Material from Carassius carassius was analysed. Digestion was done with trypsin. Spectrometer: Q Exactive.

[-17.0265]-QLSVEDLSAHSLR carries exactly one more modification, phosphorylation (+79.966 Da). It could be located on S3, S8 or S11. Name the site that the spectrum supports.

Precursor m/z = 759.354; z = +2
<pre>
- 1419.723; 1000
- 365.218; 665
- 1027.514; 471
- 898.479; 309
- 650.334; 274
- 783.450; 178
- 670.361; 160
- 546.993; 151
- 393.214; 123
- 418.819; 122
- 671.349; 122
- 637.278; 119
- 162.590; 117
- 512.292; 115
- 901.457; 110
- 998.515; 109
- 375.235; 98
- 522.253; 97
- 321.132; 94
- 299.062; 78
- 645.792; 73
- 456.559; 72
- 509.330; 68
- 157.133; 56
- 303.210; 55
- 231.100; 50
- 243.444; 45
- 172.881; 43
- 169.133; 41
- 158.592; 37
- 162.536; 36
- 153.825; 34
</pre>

Agreement with y7 at 783.450, y8 at 898.479 and y9 at 1027.514 is found for S3 but not for S8. Modification at S3 explains y7 at 783.450, y8 at 898.479 and y9 at 1027.514; modification at S11 does not. [-17.0265]-QLS[+79.9663]VEDLSAHSLR, modified at S3.

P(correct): 99%
Ions assigned:
- y3, 375.235
- y4, 512.292
- y6, 670.361
- y7, 783.450
- y8, 898.479
- y9, 1027.514
- b4-H3PO4, 393.214
- b5-H3PO4, 522.253
- b6-H3PO4, 637.278